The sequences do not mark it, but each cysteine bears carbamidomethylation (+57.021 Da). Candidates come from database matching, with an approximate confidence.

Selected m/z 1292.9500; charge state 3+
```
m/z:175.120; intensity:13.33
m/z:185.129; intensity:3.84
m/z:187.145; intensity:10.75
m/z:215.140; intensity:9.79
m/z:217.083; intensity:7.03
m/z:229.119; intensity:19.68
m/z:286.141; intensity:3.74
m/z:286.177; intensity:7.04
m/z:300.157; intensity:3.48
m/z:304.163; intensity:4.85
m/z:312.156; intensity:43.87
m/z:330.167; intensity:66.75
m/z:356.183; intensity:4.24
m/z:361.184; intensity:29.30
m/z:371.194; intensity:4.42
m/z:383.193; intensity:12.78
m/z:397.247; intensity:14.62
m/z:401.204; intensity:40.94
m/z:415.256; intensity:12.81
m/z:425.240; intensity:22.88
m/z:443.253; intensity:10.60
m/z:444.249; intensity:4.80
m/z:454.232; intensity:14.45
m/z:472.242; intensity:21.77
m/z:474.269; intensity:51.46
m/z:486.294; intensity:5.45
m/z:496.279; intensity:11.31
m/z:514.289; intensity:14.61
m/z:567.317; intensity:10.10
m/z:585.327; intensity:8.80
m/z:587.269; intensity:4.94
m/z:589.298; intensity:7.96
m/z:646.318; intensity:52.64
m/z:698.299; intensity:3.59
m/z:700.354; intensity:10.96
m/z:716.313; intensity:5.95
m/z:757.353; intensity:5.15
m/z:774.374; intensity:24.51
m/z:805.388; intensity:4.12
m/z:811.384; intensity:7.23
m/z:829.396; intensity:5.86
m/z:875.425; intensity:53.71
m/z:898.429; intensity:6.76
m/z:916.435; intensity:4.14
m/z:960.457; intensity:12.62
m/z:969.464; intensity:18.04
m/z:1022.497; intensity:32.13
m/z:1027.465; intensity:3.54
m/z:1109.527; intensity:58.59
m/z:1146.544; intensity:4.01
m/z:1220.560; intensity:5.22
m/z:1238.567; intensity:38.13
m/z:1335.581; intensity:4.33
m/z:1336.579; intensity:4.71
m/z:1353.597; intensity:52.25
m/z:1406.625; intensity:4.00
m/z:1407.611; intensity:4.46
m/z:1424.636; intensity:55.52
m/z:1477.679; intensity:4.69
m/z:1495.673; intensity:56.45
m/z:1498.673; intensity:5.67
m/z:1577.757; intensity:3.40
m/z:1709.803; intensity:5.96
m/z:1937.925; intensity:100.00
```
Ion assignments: 175.120 -> y1, 185.129 -> internal-IA, 187.145 -> internal-TI-CO, 215.140 -> internal-TI, 217.083 -> b2, 229.119 -> internal-N(+0.98)I, 286.141 -> internal-GDL, 286.177 -> internal-TIA, 300.157 -> internal-LGE, 304.163 -> y2, 312.156 -> internal-IDT-H2O, 330.167 -> internal-IDT, 361.184 -> y3, 371.194 -> internal-IAAD, 401.204 -> internal-DTIA, 443.253 -> internal-IDTI, 474.269 -> y4, 589.298 -> y5, 646.318 -> y6, 757.353 -> y7-NH3, 774.374 -> y7, 875.425 -> y8, 960.457 -> y18-H2O²⁺, 969.464 -> y18²⁺, 1022.497 -> y9, 1109.527 -> y10, 1220.560 -> y11-H2O, 1238.567 -> y11, 1335.581 -> y12-H2O, 1336.579 -> y12-NH3, 1353.597 -> y12, 1406.625 -> y13-H2O, 1407.611 -> y13-NH3, 1424.636 -> y13, 1495.673 -> y14, 1709.803 -> y16, 1937.925 -> y18
Proposed peptides: {"TDYDTGRN(+0.98)IRENLYVKIDTIAADESFTQGDLGER": "40%", "TDYDTGRNIRENLYVKIDTIAADESFTQGDLGER selected as M+1": "25%", "TDYDTGRNIREN(+0.98)LYVKIDTIAADESFTQGDLGER": "15%", "TDYDTGR(+0.98)NIRENLYVKIDTIAADESFTQGDLGER": "5%", "something unlisted": "15%"}
Organism: Homo sapiens; Observed mass: 3875.828 Da

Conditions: Sample source (organism): Homo sapiens. Precursors were fragmented using HCD.